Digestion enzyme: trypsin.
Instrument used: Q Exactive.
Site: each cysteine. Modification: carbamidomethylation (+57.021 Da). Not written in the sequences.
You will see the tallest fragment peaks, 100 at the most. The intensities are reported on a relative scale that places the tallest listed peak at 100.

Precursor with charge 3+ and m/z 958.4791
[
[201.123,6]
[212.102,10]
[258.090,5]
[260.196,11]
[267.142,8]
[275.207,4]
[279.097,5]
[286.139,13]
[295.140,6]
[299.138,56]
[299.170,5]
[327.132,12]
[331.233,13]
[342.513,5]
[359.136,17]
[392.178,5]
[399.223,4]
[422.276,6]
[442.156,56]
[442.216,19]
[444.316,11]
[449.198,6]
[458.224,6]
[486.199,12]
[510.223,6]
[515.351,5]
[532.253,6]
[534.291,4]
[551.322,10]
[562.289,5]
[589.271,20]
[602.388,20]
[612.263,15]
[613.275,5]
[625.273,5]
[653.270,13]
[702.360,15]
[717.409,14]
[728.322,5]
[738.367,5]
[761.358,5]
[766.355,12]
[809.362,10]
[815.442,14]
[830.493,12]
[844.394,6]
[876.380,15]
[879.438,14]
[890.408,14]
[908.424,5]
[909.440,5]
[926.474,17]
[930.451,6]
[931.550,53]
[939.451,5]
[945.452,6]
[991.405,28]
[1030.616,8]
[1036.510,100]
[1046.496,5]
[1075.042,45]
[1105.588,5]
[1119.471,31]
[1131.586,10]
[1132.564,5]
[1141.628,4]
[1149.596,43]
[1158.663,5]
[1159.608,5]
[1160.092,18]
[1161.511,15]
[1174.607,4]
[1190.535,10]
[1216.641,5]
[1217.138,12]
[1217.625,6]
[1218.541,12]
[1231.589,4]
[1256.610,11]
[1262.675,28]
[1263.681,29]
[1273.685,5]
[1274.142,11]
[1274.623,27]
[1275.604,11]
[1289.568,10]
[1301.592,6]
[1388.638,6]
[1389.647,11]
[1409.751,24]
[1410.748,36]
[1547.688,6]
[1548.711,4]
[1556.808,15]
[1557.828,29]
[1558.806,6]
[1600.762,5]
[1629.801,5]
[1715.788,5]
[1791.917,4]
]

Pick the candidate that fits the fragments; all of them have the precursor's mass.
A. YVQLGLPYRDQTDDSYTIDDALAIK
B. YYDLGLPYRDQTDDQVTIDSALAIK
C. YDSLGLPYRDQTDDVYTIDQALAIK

Best fit: B

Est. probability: 99%
Assignments:
y2 +IK: 260.20
y3 +A: 331.23
y4 +L: 444.32
y5 +A: 515.35
y6 +S: 602.39
y7 +D: 717.41
y8 +I: 830.49
y9 +T: 931.55
y10 +V: 1030.62
y11 +Q: 1158.66
y12 +D: 1273.69
y19(2+): 1075.04
y20(2+) +L: 1131.59
y21(2+) +G: 1160.09
y22(2+) +L: 1216.64
y23(2+) +D: 1274.14
b2 +YY: 327.13
b3 +D: 442.16
b5 +LG: 612.26
b10: 1256.61
y11-NH3: 1141.63
b9-H2O(2+): 562.29
a2: 299.14
internal DLG: 286.14
internal YDL: 392.18
internal DLGL: 399.22
internal PYRD: 532.25
internal PYRDQT: 761.36
y22(2+) M+1: 1217.14